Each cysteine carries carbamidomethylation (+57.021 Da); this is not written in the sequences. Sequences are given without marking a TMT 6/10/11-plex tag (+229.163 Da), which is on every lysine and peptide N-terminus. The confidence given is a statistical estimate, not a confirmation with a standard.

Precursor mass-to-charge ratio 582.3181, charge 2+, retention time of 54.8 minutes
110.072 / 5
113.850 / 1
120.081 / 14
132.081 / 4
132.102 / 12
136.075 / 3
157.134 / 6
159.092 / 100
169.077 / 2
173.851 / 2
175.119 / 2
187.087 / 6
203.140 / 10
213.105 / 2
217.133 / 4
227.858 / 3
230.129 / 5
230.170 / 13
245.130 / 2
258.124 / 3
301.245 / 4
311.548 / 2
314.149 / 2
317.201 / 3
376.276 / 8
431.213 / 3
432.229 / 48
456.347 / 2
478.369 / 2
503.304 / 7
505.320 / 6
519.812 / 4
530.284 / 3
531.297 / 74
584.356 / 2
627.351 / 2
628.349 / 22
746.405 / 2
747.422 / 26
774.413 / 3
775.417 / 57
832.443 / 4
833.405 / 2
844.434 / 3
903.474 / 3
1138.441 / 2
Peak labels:
* 132.102 = y1
* 203.140 = y2
* 317.201 = b1
* 432.229 = b2
* 531.297 = b3
* 628.349 = b4
* 775.417 = b5
* 503.304 = a3
* 747.422 = a5
* 217.133 = int PF-CO
* 230.129 = int WA-CO
* 245.130 = int PF
* 258.124 = int WA
* 120.081 = imm(F)
* 159.092 = imm(W)
* 230.170 = intact tag
Sequence: SDVPFWAI (0.99)
PTMs: only the fixed ones
Monoisotopic mass: 1162.6226 Da
Backbone bonds with an ion: 7 of 7
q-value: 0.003
Protein match: Cathepsin F (CTSF, Q9UBX1)
Peptide ends: one end was not made by the enzyme
Order not shown by the fragments: none

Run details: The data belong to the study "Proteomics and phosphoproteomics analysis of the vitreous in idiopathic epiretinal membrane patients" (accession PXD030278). The specimen is from Homo sapiens. Sample details: material: vitreous humor. The protease used was trypsin. Spectra were acquired by HCD fragmentation; the instrument was Orbitrap Exploris 480.